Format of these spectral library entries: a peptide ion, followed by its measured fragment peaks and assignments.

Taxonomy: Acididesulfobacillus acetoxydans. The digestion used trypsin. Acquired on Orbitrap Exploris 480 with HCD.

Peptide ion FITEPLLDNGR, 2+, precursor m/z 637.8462
101.072 <1>
102.056 <2> = imm E
104.054 <1>
110.072 <2>
112.729 <3>
115.088 <3>
120.081 <27> = imm F
120.092 <2>
129.103 <9>
136.077 <2>
143.083 <3>
157.135 <2>
169.135 <1>
175.120 <4> = y1
183.150 <4> = int. PL-CO
185.093 <1>
185.130 <1>
197.129 <2> = int. IT-H2O
201.125 <1>
203.103 <5> = int. TE-CO
211.146 <3> = int. PL
213.088 <2> = int. TE-H2O
215.141 <3> = int. IT
231.099 <10> = int. TE
232.142 <1> = y2
233.166 <58> = a2
261.126 <1>
261.161 <26> = b2
272.126 <4>
318.183 <2>
326.174 <1>
328.151 <1> = int. TEP
344.198 <11> = y6 2+
346.185 <12> = y3
360.154 <1>
362.209 <9> = b3
378.168 <2>
392.721 <25> = y7 2+
439.260 <2> = int. PLLD
445.249 <2>
461.212 <8> = y4
463.254 <2>
473.246 <4> = b4-H2O
491.254 <2> = b4
513.992 <2>
547.017 <2>
555.309 <2> = y10-H2O 2+
570.300 <1> = b5-H2O
574.298 <12> = y5
575.310 <2>
584.027 <3>
584.366 <1>
584.866 <2>
585.368 <3>
613.704 <2>
614.045 <1>
620.336 <1>
628.344 <1>
628.841 <3> = p-H2O 2+
633.598 <1>
649.393 <3>
649.894 <4>
656.365 <2>
687.384 <7> = y6
705.422 <3>
705.932 <6>
706.433 <10>
715.453 <1>
724.406 <1>
741.873 <1>
756.416 <1>
756.915 <1>
767.406 <4> = y7-NH3
769.482 <1>
769.983 <4>
770.485 <10>
784.436 <100> = y7
791.930 <1>
792.430 <3>
820.020 <4>
856.466 <1>
884.027 <1>
884.537 <2>
885.026 <2>
895.468 <4> = y8-H2O
896.458 <1> = y8-NH3
899.571 <1>
913.478 <15> = y8
996.518 <2> = y9-H2O
1014.325 <2>
1014.527 <69> = y9
1078.510 <1>
1127.613 <3> = y10
Estimated probability: 99%

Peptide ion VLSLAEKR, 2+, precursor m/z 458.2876
101.072 <1>
102.056 <3> = imm E
129.067 <3>
129.103 <7>
130.087 <2>
136.076 <9>
141.067 <2>
143.119 <3>
147.114 <2>
152.035 <2>
155.082 <1>
169.062 <6>
173.129 <6> = int. LS-CO
175.120 <11> = y1
185.166 <48> = a2
186.088 <9>
201.089 <2> = int. AE
201.124 <4> = int. LS
213.161 <16> = b2
240.102 <1>
240.137 <1>
248.161 <3>
257.127 <1>
258.110 <3>
272.164 <1> = int. SLA
277.157 <1>
282.183 <4> = b3-H2O
286.191 <1> = y2-NH3
300.193 <5> = b3
303.216 <10> = y2
308.694 <3> = y5 2+
311.176 <1>
329.147 <2>
343.204 <1> = y6-H2O 2+
352.210 <14> = y6 2+
379.752 <1>
380.251 <2>
399.747 <3> = y7-H2O 2+
408.752 <14> = y7 2+
423.263 <1>
432.260 <4> = y3
449.284 <3> = p-H2O 2+
487.338 <3>
493.812 <3>
503.296 <19> = y4
549.333 <2>
558.378 <6>
585.365 <1>
593.856 <1>
605.366 <1>
616.380 <14> = y5
671.459 <3>
672.458 <3>
685.405 <1> = y6-H2O
686.390 <2> = y6-NH3
703.413 <100> = y6
732.426 <1>
733.434 <1>
758.491 <8>
759.496 <11>
798.490 <1> = y7-H2O
816.497 <14> = y7
857.566 <2>
858.563 <3>
Estimated probability: 99%